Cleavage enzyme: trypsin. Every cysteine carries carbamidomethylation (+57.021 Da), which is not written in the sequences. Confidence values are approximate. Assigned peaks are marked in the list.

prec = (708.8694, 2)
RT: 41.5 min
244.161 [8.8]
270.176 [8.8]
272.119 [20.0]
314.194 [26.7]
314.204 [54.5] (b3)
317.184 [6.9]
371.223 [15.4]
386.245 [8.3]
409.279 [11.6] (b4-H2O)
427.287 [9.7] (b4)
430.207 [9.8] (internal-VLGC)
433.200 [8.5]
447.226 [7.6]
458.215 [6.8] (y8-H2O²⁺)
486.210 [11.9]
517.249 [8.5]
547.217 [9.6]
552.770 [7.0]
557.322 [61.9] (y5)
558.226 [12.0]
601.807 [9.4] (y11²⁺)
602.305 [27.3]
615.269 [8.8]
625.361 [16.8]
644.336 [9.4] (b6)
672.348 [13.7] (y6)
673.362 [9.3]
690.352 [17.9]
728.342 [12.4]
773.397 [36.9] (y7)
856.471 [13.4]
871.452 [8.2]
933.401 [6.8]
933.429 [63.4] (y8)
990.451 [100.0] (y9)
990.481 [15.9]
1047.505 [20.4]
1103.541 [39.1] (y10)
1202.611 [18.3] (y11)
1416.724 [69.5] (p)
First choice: TLVLGCTDPEIAK
Assignment confidence: 0.99
Modified residues: only the fixed ones
Elemental formula: C61H105N15O21S
Intensity explained: 62%
Cleavages seen: 7 of 12
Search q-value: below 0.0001
Residues whose order the peaks leave open: T1-L2, P9-K13